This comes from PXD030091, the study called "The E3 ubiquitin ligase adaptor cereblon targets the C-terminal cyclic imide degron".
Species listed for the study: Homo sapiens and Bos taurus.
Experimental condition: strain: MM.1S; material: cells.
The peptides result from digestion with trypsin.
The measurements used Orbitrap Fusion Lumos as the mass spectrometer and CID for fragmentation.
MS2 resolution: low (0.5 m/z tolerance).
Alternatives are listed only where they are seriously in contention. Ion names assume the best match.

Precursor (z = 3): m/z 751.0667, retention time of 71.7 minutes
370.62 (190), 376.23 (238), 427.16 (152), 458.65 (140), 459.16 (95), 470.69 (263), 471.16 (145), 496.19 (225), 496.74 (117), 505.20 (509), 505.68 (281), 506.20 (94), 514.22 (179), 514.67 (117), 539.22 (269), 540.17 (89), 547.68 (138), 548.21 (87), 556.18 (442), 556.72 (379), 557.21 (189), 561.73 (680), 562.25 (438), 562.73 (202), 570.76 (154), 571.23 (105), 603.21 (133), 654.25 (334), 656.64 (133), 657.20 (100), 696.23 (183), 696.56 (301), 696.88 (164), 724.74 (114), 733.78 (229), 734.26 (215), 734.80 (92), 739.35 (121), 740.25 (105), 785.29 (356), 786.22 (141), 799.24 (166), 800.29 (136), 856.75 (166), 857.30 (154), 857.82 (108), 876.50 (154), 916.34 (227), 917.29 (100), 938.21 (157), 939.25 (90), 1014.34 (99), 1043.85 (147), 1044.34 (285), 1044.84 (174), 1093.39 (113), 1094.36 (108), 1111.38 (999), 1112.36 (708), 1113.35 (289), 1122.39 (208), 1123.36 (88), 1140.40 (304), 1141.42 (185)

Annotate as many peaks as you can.
| m/z | ion |
|---|---|
| 370.62 | b4²⁺ |
| 376.23 | y1 |
| 427.16 | b5²⁺ |
| 470.69 | b6²⁺ |
| 505.20 | b7-H2O²⁺ |
| 514.22 | b7²⁺ |
| 539.22 | y2 |
| 540.17 | y2 13C |
| 556.18 | y7²⁺ |
| 561.73 | b8-H2O²⁺ |
| 570.76 | b8²⁺ |
| 603.21 | b3 |
| 654.25 | y3 |
| 733.78 | b11²⁺ |
| 785.29 | y4 |
| 786.22 | y4 13C |
| 799.24 | b12²⁺ |
| 856.75 | b13²⁺ |
| 1014.34 | y6 |
| 1111.38 | y7 |
| 1112.36 | y7 13C |
| 1140.40 | b8 |
| 1141.42 | b8 13C |

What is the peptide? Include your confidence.
[+229.1629]-MLEHLSSLPTQMDYK[+229.1629] 99%